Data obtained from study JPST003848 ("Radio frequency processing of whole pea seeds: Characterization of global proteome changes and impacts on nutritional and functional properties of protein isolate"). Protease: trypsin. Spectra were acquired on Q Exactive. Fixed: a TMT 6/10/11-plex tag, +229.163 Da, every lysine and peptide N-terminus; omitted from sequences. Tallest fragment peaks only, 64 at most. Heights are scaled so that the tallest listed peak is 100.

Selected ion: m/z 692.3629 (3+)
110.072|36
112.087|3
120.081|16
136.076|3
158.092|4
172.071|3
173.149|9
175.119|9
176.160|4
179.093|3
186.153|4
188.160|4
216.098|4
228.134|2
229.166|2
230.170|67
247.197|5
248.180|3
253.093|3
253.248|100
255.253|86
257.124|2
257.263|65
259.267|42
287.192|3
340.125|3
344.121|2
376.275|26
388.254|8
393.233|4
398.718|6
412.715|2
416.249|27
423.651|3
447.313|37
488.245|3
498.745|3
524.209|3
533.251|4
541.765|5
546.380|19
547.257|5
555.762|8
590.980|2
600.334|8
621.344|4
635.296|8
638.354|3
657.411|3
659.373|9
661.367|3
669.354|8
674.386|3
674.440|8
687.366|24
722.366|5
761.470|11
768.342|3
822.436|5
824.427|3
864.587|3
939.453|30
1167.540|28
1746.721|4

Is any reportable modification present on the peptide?
No, none to report.

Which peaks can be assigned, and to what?
- 376.275: y1 +K
- 447.313: y2 +A
- 546.380: y3 +V
- 674.440: y4 +Q
- 761.470: y5 +S
- 416.249: b1 +W
- 600.334: b3 +PS
- 687.366: b4 +S
- 824.427: b5 +H
- 412.715: b5++
- 939.453: b6 +D
- 498.745: b7++ +G
- 555.762: b8++ +N
- 1167.540: b9 +G
- 657.411: y4-NH3
- 669.354: b4-H2O
- 388.254: a1
- 659.373: a4
- 340.125: internal SHD
- 344.121: internal DGNG
- 524.209: internal PSSHD
- 110.072: H immonium
- 120.081: F immonium
- 230.170: intact tag

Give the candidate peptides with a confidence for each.
WPSSHDGNGFSQVAK
Confidence in the match: 99%
Could also be: -

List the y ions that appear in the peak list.
y1, y2, y3, y4 and y5.